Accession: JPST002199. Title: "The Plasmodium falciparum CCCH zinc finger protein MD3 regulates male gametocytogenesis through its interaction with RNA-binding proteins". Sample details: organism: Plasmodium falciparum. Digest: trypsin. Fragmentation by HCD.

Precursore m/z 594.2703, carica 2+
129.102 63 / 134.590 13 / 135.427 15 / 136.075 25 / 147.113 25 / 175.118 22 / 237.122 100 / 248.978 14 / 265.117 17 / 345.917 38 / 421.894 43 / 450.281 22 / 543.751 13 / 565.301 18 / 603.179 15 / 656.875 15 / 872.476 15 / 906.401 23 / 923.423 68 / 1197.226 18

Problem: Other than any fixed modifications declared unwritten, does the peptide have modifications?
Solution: None.

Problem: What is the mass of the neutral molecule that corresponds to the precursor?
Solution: 1186.526 Da; that is (m/z − 1.00728) times 2.

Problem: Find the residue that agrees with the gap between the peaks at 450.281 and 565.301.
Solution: The observed gap, 115.020, agrees with the residue mass of aspartate (D), 115.027.

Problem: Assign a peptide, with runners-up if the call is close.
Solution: TYDNEDFKR (near certain)

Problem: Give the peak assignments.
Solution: y1 175.12, y3 450.28, y4 565.30, y7 923.42, y8++ 543.75, b2 265.12, y7-NH3 906.40, a2 237.12, imm. Y 136.08

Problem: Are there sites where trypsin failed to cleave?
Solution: The sequence shows 1: after K8.

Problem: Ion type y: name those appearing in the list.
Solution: y1, y3, y4, y7 and y8.

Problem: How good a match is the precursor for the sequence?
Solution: The computed m/z is 594.2700; the error is therefore +0.5 ppm.

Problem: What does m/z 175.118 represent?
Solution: m/z 175.118, ion y1, the last residue (R), charge 1+.